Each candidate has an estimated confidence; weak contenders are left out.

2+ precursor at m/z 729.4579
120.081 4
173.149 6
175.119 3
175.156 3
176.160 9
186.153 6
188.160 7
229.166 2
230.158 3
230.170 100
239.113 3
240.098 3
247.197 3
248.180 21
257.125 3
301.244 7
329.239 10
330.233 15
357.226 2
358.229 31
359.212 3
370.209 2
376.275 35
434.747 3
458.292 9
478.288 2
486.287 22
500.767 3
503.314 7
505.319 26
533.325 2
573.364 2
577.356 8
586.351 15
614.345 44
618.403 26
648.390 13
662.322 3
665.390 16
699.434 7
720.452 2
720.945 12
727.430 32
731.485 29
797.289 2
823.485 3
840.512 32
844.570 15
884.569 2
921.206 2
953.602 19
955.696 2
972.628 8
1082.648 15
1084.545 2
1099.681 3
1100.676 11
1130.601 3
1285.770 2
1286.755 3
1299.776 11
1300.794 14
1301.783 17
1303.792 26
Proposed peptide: [TMT6plex]-QQQILLEK[TMT6plex] 99%
Mods: a TMT 6/10/11-plex tag on the N-terminus and a TMT 6/10/11-plex tag on K8
Molecular formula: C60[13C]8H118N14[15N]2O18
Mass error: -0.5 ppm
Explained intensity: 66%
Bond coverage: 7 of 7
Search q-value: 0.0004
Source protein: Kanadaptin (SLC4A1AP, Q9BWU0)
Position in protein: 244-251
Species: Homo sapiens
Residues the ladder does not order: none
What each peak is:
120.081 4 none
173.149 6 none
175.119 3 none
175.156 3 none
176.160 9 none
186.153 6 none
188.160 7 none
229.166 2 none
230.158 3 none
230.170 100 tag ion
239.113 3 none
240.098 3 none
247.197 3 none
248.180 21 none
257.125 3 internal-QQ
301.244 7 none
329.239 10 none
330.233 15 a1
357.226 2 none
358.229 31 b1
359.212 3 none
370.209 2 internal-QQI
376.275 35 y1
434.747 3 none
458.292 9 a2
478.288 2 none
486.287 22 b2
500.767 3 none
503.314 7 none
505.319 26 y2
533.325 2 none
573.364 2 none
577.356 8 none
586.351 15 a3
614.345 44 b3
618.403 26 y3
648.390 13 none
662.322 3 none
665.390 16 none
699.434 7 a4
720.452 2 precursor-H2O++
720.945 12 precursor-NH3++
727.430 32 b4
731.485 29 y4
797.289 2 none
823.485 3 b5-NH3
840.512 32 b5
844.570 15 y5
884.569 2 none
921.206 2 none
953.602 19 b6
955.696 2 none
972.628 8 y6
1082.648 15 b7
1084.545 2 none
1099.681 3 none
1100.676 11 none
1130.601 3 none
1285.770 2 none
1286.755 3 none
1299.776 11 none
1300.794 14 none
1301.783 17 none
1303.792 26 none

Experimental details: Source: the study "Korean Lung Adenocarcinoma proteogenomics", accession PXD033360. Organism of origin: Homo sapiens. Recorded for this sample: material: lung tissue; clinical group: never-smoker lung adenocarcinoma without EGFR or ALK alteration; extract: tryptic peptides, high-pH reversed-phase fraction, global proteome; fraction: 22. The digesting enzyme was trypsin. For these measurements the instrument was Q Exactive and fragmentation was done by HCD.